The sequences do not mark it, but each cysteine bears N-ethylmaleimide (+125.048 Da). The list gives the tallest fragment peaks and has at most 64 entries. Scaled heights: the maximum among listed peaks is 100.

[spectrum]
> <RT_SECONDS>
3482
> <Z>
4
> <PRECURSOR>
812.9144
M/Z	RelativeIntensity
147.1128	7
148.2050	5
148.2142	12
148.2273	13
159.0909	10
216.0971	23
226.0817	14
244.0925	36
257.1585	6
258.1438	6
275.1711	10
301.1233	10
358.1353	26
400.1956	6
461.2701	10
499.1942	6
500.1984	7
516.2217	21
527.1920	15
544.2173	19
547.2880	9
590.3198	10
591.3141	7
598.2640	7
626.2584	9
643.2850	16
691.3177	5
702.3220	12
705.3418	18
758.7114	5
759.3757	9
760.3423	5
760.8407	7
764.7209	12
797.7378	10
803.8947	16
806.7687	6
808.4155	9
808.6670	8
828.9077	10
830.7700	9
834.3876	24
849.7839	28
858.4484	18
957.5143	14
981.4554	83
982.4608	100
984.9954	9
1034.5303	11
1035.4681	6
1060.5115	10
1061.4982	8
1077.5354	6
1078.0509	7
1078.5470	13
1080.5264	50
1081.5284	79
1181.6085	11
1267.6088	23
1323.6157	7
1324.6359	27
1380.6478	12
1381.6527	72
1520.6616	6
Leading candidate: GRFEPDEPIRQTTEIQAVSHVVQENNVR 0.90
Modified residues: none
Elemental formula: C138H222N44O47
Explained intensity: 22%
Bonds covered: 9 of 27
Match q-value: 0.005
Order not shown by the fragments: G1-D6, P8-E14, I15-A17, Q23-R28
Matched peaks:
| m/z | ion |
|---|---|
| 257.1585 | y2-NH3 |
| 258.1438 | internal AVS |
| 591.3141 | y10²⁺ |
| 702.3220 | b6 |
| 705.3418 | b12-NH3²⁺ |
| 759.3757 | y6 |
| 764.7209 | b20³⁺ |
| 797.7378 | b21³⁺ |
| 806.7687 | y21³⁺ |
| 808.4155 | precursor-H2O⁴⁺ |
| 808.6670 | precursor-NH3⁴⁺ |
| 828.9077 | b14²⁺ |
| 830.7700 | b22³⁺ |
| 849.7839 | y22³⁺ |
| 858.4484 | y7 |
| 957.5143 | y8 |
| 984.9954 | b17²⁺ |
| 1034.5303 | b18²⁺ |
| 1077.5354 | y9-NH3 |
| 1078.0509 | b19²⁺ |
| 1078.5470 | b19²⁺ iso1 |
| 1181.6085 | y10 |
Probably co-isolated: NEGGWVFEDESVQK, 2+, precursor 812.37. Ions: y1 147.1128, b2 244.0925, y2 275.1711, b4 358.1353, y4 461.2701, b5 544.2173, y5 590.3198, b6 643.2850, y7 834.3876, y8 981.4554, y9 1080.5264, y12 1380.6478

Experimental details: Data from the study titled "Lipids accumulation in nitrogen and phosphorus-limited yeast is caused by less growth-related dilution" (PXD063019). Organisms in this study: Yarrowia lipolytica and Rhodotorula toruloides. Experimental condition: strain: IFO0880; material: cells; method: label-free data-dependent acquisition, Orbitrap Fusion Lumos. Protease used: trypsin. Fragmentation was done with HCD.